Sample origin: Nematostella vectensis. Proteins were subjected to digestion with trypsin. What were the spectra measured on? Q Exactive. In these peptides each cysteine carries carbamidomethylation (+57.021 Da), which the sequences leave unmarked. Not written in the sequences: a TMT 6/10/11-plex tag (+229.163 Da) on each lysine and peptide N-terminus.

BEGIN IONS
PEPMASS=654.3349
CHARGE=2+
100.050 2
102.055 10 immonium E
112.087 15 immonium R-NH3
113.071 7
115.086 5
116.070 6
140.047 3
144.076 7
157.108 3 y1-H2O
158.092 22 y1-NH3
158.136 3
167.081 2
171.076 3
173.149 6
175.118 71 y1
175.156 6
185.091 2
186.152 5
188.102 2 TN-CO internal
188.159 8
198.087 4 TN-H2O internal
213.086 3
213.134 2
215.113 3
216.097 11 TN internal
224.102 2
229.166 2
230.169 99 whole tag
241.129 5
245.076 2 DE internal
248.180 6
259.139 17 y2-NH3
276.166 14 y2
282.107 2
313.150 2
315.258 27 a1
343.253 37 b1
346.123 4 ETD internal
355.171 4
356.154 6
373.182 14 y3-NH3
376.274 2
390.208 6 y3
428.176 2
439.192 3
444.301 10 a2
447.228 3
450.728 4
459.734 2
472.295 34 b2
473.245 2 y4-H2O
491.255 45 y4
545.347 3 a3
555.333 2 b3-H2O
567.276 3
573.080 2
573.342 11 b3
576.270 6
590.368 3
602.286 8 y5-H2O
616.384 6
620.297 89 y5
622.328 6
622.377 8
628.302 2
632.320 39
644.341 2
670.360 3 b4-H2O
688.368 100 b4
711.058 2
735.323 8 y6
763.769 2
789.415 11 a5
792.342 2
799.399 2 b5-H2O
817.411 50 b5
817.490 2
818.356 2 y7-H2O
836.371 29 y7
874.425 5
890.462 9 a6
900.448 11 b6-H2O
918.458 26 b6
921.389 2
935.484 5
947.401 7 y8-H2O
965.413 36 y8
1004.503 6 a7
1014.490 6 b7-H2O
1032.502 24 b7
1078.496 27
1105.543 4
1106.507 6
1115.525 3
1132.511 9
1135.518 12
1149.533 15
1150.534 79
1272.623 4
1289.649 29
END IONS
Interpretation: LETDETNTR
Reliability: secure
Calculated monoisotopic mass: 1306.6568 Da | Precursor mass error: -1.2 ppm | Bonds covered: 8 of 8 | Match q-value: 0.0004 | Species: Nematostella vectensis | Stretches of unproven order: none